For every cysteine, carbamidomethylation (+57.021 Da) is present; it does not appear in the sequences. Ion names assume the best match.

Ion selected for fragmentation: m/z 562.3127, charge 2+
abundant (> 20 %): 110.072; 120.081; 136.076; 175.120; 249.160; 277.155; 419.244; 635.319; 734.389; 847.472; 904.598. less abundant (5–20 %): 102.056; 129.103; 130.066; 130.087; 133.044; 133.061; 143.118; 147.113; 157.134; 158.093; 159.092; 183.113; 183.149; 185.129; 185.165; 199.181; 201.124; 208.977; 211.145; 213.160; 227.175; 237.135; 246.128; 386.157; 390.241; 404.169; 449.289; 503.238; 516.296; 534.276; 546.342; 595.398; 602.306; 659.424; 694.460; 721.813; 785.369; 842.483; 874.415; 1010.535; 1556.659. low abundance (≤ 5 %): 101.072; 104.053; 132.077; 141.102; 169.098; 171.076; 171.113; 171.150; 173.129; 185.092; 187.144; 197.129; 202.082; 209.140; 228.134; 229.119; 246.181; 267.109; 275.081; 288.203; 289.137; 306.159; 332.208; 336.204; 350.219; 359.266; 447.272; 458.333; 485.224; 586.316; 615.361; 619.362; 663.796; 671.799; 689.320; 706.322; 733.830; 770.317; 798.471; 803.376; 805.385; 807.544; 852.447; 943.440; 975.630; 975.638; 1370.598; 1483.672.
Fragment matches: 175.120 is y1 | 306.159 is y2 | 419.244 is y3 | 534.276 is y4 | 635.319 is y5 | 734.389 is y6 | 847.472 is y7 | 1010.535 is y8 | 277.155 is b2 | 390.241 is b3 | 158.093 is y1-NH3 | 289.137 is y2-NH3 | 249.160 is a2 | 173.129 is VT-CO internal | 183.113 is VT-H2O internal | 185.165 is LV-CO internal | 201.124 is VT internal | 213.160 is LV internal | 229.119 is DL internal | 104.053 is immonium M | 136.076 is immonium Y
Peptide: LYLVTDLMR
Probability correct: 0.99
Lower-ranked matches: nothing close
Error: +0.1 ppm
Explained intensity: 53%
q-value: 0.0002
Precursor neutral mass: 1122.611 Da
Order not fixed by the main ion series: none

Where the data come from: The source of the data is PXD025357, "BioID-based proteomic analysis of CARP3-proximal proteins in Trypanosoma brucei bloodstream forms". Sampled organism(s): Trypanosoma brucei. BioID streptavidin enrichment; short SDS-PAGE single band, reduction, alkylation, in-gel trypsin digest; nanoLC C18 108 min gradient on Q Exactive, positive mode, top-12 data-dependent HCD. Recorded for this sample: material: cells; time: bloodstream form. Peptides were generated by digestion with trypsin. Data acquired on Q Exactive. Note that fragments of known charge are reported as if singly charged.